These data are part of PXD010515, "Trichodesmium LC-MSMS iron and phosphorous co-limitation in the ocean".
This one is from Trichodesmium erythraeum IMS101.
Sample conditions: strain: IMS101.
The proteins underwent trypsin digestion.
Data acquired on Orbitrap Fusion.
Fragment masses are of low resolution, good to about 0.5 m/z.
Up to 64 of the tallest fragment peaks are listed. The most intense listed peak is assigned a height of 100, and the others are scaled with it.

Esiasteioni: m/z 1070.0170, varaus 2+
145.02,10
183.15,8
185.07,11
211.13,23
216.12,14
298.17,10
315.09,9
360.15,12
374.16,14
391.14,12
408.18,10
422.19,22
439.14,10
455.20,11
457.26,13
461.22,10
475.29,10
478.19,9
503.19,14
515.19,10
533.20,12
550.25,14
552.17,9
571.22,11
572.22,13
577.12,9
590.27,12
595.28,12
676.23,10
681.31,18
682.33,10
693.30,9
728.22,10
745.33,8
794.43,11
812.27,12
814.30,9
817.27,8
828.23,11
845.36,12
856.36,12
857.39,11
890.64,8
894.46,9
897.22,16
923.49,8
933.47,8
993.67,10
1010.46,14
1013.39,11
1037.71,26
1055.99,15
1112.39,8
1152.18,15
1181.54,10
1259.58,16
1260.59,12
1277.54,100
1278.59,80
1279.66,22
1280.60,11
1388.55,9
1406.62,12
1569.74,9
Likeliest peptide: SGQSPIYEPGLSELMQSSTK (confidence 0.99)
Mods: none; Chemical formula: C91H147N23O34S; Explained intensity: 44%; Protein: UDP-glucose 6-dehydrogenase (Tery_2477, Q111Y8)
Fragment assignments:
ion	m/z
y12	1277.54
y12 isotope	1278.59
y4	422.19
y6	681.31
y12-H2O	1259.58
y5	550.25
y9	1010.46
b5	457.26
y5-NH3	533.20
y13	1406.62
b4	360.15
b8-NH3	845.36
y7	794.43
b5-H2O	439.14
y6 isotope	682.33
b2	145.02
b6-H2O	552.17
y14	1569.74
y16++	890.64
y8	923.49